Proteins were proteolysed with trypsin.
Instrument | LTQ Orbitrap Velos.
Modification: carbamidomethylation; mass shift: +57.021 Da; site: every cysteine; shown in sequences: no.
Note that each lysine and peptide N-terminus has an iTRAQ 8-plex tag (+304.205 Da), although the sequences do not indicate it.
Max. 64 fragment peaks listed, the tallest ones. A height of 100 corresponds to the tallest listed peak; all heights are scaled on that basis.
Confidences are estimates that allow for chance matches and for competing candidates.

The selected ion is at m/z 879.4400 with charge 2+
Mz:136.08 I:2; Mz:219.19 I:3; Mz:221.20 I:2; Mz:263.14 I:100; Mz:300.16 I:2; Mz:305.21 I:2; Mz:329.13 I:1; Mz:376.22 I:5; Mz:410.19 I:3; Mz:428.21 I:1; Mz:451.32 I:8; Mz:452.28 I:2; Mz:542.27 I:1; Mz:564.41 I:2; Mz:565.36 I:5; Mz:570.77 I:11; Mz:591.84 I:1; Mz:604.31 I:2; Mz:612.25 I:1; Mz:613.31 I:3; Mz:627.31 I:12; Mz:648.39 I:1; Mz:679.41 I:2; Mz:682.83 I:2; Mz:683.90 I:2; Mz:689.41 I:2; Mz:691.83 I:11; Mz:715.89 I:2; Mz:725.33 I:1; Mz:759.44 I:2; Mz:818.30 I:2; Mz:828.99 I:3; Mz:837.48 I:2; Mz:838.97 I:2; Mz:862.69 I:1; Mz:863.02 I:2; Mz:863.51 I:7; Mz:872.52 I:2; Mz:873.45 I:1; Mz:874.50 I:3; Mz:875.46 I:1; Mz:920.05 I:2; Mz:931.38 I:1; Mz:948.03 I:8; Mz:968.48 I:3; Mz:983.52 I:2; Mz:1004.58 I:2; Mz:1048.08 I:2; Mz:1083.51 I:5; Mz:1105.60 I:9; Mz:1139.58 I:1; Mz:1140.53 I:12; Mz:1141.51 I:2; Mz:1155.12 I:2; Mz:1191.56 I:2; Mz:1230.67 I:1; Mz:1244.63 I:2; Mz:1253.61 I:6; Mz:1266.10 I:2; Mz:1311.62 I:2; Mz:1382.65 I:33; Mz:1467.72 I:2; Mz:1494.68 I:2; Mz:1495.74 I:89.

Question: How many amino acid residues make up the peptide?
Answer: Residues: 12.

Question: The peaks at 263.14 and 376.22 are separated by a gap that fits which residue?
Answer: Subtraction gives 113.08, which matches the residue mass of leucine or isoleucine (L/I) (113.08).

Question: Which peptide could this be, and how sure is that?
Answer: FINCEDGLEIPF
Confidence: 99%

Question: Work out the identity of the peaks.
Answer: 263.14 -> y2, 300.16 -> GLE internal, 305.21 -> tag ion, 376.22 -> y3, 452.28 -> b1, 565.36 -> b2, 679.41 -> b3, 968.48 -> b5, 1083.51 -> b6, 1140.53 -> b7, 1253.61 -> b8, 1382.65 -> b9, 1495.74 -> b10

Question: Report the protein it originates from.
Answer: Short-chain dehydrogenase (PTTT1_LOCUS43901, A0A8J9SCX4), residues 153 to 164.

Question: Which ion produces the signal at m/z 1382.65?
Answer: It is b9 at m/z 1382.65: the first 9 residues (FINCEDGLE), charge 1+.

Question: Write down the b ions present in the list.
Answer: b1, b2, b3, b5, b6, b7, b8, b9 and b10.